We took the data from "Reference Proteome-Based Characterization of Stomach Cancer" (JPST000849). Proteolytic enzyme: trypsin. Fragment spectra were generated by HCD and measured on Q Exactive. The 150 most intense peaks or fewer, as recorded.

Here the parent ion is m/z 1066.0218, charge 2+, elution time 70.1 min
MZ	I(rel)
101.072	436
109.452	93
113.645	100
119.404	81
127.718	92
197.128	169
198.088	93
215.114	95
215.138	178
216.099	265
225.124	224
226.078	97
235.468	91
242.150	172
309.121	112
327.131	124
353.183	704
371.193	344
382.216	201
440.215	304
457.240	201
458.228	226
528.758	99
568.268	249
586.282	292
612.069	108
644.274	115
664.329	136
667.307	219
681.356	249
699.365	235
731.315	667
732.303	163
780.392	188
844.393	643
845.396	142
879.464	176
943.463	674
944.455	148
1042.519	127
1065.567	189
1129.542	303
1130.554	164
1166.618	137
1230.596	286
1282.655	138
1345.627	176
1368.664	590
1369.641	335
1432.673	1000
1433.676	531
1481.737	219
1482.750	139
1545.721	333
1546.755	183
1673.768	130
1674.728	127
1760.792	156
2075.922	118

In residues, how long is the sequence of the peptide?
Its length is 19 residues.

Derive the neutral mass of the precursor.
The calculation (m/z − 1.00728) × 2 returns 2130.029 Da.

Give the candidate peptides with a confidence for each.
1. ELQSQISDTSVVLSM[Oxidation]DNSR[Label:13C(6)] [99%]

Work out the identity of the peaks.
  382.216 y3
  644.274 y5
  731.315 y6
  844.393 y7
  943.463 y8
  1042.519 y9
  1129.542 y10
  1230.596 y11
  1345.627 y12
  1432.673 y13
  1545.721 y14
  371.193 b3
  458.228 b4
  586.282 b5
  699.365 b6
  667.307 y6-CH4SO
  780.392 y7-CH4SO
  879.464 y8-CH4SO
  1065.567 y10-CH4SO
  664.329 y12-H2O²⁺
  1368.664 y13-CH4SO
  225.124 b2-H2O
  353.183 b3-H2O
  440.215 b4-H2O
  568.268 b5-H2O
  681.356 b6-H2O
  215.138 a2
  198.088 int. QS-H2O
  216.099 int. QS
  242.150 int. LQ
  457.240 int. LQSQ
  101.072 imm(Q)
  845.396 y7 13C
  1130.554 y10 13C
  1433.676 y13 13C

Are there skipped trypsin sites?
It has none.